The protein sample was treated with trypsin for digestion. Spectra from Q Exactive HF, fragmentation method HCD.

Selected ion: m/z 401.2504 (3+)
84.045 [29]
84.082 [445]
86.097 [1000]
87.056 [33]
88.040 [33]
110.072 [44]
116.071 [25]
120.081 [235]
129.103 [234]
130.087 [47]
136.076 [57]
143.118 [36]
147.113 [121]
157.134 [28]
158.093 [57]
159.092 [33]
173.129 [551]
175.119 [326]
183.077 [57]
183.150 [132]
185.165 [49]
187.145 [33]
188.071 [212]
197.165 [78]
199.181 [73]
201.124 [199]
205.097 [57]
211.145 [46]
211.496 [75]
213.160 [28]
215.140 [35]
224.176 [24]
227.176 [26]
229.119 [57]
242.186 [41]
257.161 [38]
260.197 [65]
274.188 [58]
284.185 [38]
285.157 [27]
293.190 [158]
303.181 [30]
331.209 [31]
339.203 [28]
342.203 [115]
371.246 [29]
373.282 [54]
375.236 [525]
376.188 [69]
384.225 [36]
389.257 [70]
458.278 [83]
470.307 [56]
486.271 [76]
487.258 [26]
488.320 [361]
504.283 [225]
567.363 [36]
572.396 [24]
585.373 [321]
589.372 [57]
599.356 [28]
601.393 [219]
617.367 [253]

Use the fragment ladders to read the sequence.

Given a precursor m/z of 401.2504 and a charge of 3+, the neutral mass equals 1200.729 Da.

y series (read from the C-terminus; start 19.018, water plus a proton):
y1 175.119: +156.101 = R
y2 274.188: +99.069 = V
y3 375.236: +101.048 = T
y4 488.320: +113.084 = L/I
y5 585.373: +97.053 = P
Going from the last y ion to the whole peptide (MH+): 616.36 = a stretch of undetermined residues

The b ladder begins at 1.007 (a proton) and is read from the N-terminus:
b2 242.186: +241.179 = possibly K + L/I (order not shown)
b3 389.257: +147.071 = F
b4 504.283: +115.026 = D
b5 617.367: +113.084 = L/I

So far the sequence reads [gap 241.179]FDLPLTVR, with masses in place of the unread parts. Any L could be I.

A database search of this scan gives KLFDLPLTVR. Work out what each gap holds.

Gap 241.179 -> KL (241.179)
The whole peptide comes to 1200.723 Da, against 1200.729 measured.

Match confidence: 0.99
Annotation:
86.097  imm. L/I
173.129  internal TV-CO
375.236  y3
84.082  imm. K-NH3
488.320  y4
175.119  y1
585.373  y5
617.367  b5
120.081  imm. F
504.283  b4
201.124  internal TV
293.190  y5^2
183.150  internal LP-CO
486.271  b4-H2O
389.257  b3
376.188  internal LFD
274.188  y2
229.119  internal DL
158.093  y1-NH3
589.372  a5
470.307  y4-H2O
211.145  internal LP
242.186  b2
284.185  y5-H2O^2
257.161  y2-NH3
567.363  y5-H2O
215.140  internal LT
88.040  imm. D
187.145  internal LT-CO
371.246  b3-H2O
599.356  b5-H2O
487.258  b4-NH3
224.176  b2-H2O